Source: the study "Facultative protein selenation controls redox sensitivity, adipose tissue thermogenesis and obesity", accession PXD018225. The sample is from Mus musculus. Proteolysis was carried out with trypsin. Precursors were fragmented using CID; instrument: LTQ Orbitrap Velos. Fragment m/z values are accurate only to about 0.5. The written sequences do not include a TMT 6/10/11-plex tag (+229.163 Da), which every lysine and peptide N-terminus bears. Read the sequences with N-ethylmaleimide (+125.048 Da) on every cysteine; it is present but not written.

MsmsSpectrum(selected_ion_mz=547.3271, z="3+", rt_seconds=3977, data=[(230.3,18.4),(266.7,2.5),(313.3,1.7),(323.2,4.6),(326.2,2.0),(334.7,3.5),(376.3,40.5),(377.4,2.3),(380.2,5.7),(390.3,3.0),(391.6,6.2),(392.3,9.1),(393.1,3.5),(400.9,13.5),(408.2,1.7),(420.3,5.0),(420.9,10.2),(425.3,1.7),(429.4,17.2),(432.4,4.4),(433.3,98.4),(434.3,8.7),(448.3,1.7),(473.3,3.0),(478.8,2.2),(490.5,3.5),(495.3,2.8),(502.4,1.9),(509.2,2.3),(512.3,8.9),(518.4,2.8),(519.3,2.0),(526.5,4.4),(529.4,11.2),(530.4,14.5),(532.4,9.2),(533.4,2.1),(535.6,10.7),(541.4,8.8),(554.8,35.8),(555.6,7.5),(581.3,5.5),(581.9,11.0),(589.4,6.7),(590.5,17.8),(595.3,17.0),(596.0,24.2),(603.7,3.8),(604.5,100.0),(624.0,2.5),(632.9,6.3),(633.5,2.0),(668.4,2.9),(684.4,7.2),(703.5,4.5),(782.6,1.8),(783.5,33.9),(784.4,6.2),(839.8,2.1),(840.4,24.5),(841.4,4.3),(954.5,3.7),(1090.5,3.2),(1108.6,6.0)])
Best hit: ICIVGPNGVGK
Confidence: 0.99
Modifications: only the fixed ones
Theoretical neutral mass: 1638.9533 Da
Error: +3.8 ppm
Cleavages seen: 9 of 10
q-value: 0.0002
From protein: ATP-binding cassette sub-family F member 1 (Abcf1, Q6P542)
Protein positions: 646-656
Protein's organism: Mus musculus
Precursor neutral mass: 1638.959 Da
Order taken from the database: I1-C2
Annotated peaks: {"376.3": "y1", "433.3": "y2", "532.4": "y3", "266.7": "y3^2", "589.4": "y4", "703.5": "y5", "400.9": "y6^2", "429.4": "y7^2", "478.8": "y8^2", "535.6": "y9^2", "684.4": "b3", "783.5": "b4", "840.4": "b5", "420.9": "b5^2", "1108.6": "b8", "554.8": "b8^2", "604.5": "b9^2", "632.9": "b10^2", "595.3": "b9-H2O^2", "541.4": "p-H2O^3", "377.4": "y1 M+1", "434.3": "y2 M+1", "533.4": "y3 M+1", "784.4": "b4 M+1", "841.4": "b5 M+1"}